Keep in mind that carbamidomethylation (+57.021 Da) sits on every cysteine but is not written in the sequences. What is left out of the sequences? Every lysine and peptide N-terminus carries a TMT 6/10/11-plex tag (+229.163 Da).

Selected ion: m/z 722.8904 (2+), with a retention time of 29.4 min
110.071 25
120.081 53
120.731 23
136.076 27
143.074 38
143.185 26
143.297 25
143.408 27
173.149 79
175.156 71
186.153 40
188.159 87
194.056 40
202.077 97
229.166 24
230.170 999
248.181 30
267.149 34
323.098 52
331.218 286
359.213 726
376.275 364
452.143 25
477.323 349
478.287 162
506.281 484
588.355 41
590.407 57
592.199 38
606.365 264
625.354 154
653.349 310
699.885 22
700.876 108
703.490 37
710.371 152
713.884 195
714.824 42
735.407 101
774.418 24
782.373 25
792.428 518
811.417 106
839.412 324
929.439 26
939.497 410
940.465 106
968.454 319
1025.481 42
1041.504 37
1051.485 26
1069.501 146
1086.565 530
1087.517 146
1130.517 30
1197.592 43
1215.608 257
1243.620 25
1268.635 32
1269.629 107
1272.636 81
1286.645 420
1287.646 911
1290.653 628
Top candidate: EFFGEETK
Posterior probability: 0.99
Elemental formula: C61[13C]8H103N11[15N]2O20
Calculated mass: 1443.7651 Da
Error: +0.8 ppm
Intensity explained: 65%
Backbone bonds with an ion: 7 of 7
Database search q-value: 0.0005
Measured neutral mass: 1443.766 Da
Residues the ladder does not order: none
What each peak is:
110.071 25 none
120.081 53 imm(F)
120.731 23 none
136.076 27 none
143.074 38 none
143.185 26 none
143.297 25 none
143.408 27 none
173.149 79 none
175.156 71 none
186.153 40 none
188.159 87 none
194.056 40 none
202.077 97 none
229.166 24 none
230.170 999 whole tag
248.181 30 none
267.149 34 none
323.098 52 none
331.218 286 a1
359.213 726 b1
376.275 364 y1
452.143 25 none
477.323 349 y2
478.287 162 a2
506.281 484 b2
588.355 41 y3-18
590.407 57 none
592.199 38 none
606.365 264 y3
625.354 154 a3
653.349 310 b3
699.885 22 none
700.876 108 none
703.490 37 none
710.371 152 b4
713.884 195 prec-18(2+)
714.824 42 none
735.407 101 y4
774.418 24 y5-18
782.373 25 none
792.428 518 y5
811.417 106 a5
839.412 324 b5
929.439 26 none
939.497 410 y6
940.465 106 a6
968.454 319 b6
1025.481 42 none
1041.504 37 a7
1051.485 26 b7-18
1069.501 146 b7
1086.565 530 y7
1087.517 146 none
1130.517 30 none
1197.592 43 none
1215.608 257 none
1243.620 25 none
1268.635 32 none
1269.629 107 none
1272.636 81 none
1286.645 420 none
1287.646 911 none
1290.653 628 none

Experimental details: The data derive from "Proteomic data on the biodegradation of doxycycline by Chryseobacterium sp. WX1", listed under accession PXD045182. Sample organism: Chryseobacterium sp. P567. Experimental condition: strain: WX1; material: cells; time: 24 h; medium: doxycycline degradation medium. Peptides were produced with trypsin as the protease. Peptides were fragmented with HCD and the spectra were recorded on Orbitrap Exploris 480.